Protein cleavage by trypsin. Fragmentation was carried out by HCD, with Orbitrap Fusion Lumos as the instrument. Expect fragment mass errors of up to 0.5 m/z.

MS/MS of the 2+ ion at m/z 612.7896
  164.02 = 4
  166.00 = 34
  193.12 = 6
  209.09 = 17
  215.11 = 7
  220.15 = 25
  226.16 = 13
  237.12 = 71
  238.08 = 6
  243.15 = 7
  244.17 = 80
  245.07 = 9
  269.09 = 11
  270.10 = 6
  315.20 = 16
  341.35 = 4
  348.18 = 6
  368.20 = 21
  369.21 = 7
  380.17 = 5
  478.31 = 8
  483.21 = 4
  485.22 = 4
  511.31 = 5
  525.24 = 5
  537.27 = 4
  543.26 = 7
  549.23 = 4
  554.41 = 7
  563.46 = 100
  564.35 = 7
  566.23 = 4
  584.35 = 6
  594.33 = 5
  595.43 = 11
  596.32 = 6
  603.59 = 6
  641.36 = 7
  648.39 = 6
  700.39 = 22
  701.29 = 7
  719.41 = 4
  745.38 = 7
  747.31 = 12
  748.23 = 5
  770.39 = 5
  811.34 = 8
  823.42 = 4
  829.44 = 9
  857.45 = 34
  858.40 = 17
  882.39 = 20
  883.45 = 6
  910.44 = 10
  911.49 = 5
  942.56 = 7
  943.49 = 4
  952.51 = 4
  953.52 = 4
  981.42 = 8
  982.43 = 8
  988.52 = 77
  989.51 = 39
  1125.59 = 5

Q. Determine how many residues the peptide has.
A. Its length is 10 residues.

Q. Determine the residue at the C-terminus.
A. K (lysine).

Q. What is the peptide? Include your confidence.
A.
1. VHMSEYYAPK | confident

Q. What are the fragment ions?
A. y9++ at 563.46 | y2 at 244.17 | y8 at 988.52 | b2 at 237.12 | y8 isotope at 989.51 | y7 at 857.45 | b2-NH3 at 220.15 | b3 at 368.20 | a7 at 882.39 | a2 at 209.09 | y7 isotope at 858.40 | y3 at 315.20 | y2-H2O at 226.16 | b6 at 747.31 | b7 at 910.44 | b8 at 981.42 | y4 at 478.31 | y5 at 641.36 | b3 isotope at 369.21 | b5 at 584.35 | b6 isotope at 748.23 | y6 at 770.39 | y9 at 1125.59 | b7 isotope at 911.49 | b5-H2O at 566.23

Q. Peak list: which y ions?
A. y2, y3, y4, y5, y6, y7, y8 and y9.

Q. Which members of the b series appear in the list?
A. b2, b3, b5, b6, b7 and b8.

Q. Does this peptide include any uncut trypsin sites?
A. None were missed.

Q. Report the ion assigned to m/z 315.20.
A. m/z 315.20 represents y3, namely the last 3 residues (APK), charge 1+.